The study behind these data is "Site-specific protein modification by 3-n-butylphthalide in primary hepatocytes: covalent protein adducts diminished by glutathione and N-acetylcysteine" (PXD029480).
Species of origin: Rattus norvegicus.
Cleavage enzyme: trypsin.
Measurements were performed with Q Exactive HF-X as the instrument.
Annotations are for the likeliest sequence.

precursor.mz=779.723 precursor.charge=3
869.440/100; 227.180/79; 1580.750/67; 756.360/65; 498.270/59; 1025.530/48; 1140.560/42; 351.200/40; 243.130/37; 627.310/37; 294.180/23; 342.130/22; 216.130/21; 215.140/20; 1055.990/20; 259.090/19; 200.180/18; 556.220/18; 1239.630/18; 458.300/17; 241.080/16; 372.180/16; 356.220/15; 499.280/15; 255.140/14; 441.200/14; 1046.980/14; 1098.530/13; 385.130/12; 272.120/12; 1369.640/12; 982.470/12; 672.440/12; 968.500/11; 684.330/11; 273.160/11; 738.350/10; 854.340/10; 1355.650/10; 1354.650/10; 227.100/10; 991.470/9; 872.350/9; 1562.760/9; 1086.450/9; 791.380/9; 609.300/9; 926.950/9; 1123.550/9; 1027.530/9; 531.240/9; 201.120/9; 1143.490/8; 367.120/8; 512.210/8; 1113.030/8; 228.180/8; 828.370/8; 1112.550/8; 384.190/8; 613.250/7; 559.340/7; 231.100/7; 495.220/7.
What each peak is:
- y7, 869.440
- y14, 1580.750
- y6, 756.360
- y4, 498.270
- y9, 1025.530
- y10, 1140.560
- y3, 351.200
- y5, 627.310
- y2, 294.180
- int(PED), 342.130
- y19(2+), 1055.990
- int(EE), 259.090
- int(PEDVD), 556.220
- y11, 1239.630
- int(EE-18), 241.080
- b3, 356.220
- int(PEDV), 441.200
- y19-18(2+), 1046.980
- b10, 1098.530
- b13, 1369.640
- y18-18(2+), 982.470
- y8, 968.500
- y6-18, 738.350
- y12 isotope, 1355.650
- y12, 1354.650
- int(PE), 227.100
- y18(2+), 991.470
- y14-18, 1562.760
- y5-18, 609.300
- y17(2+), 926.950
- y10-17, 1123.550
- y20(2+), 1112.550
Plausible peptides:
1) LLEEGSKPEDVDGVLEEFGFK	almost certain, 99%
Matched intensity: 64%
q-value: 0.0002
Source protein: Peroxisomal bifunctional enzyme (Ehhadh, P07896)
Precursor neutral mass: 2336.147 Da
Peptide ends: one end was not made by the enzyme